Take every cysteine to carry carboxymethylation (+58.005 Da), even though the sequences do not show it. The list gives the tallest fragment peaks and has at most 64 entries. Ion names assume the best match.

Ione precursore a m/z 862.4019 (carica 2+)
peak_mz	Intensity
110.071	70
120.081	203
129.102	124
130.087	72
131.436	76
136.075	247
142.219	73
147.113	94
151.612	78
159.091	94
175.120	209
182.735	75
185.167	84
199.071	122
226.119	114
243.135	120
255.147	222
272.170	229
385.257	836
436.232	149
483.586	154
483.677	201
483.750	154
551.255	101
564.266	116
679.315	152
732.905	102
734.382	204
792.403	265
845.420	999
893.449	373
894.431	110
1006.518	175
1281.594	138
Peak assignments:
y1+: 175.120
y3+: 436.232
y4+: 551.255
y5+: 679.315
y6+: 792.403
y7+: 893.449
y8+: 1006.518
y10+: 1281.594
imm(F): 120.081
Top candidate: EALENCITLQDFNR (98%)
Mods: only the fixed ones
Formula: C72H114N20O27S
Calculated mass: 1722.7883 Da
Error: +0.5 ppm
Intensity explained: 27%
Protein match: Condensin complex subunit 3 (NCAPG, Q9BPX3)
Taxon: Homo sapiens
Neutral mass: 1722.789 Da

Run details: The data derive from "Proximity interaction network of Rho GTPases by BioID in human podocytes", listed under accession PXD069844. Source species: Homo sapiens. Recorded for this sample: material: immortalized podocytes, streptavidin pulldown; treatment: BioID bait Rac1; genotype: nucleotide-free mutant. The proteins were cleaved with trypsin. Acquisition was done on Orbitrap Fusion.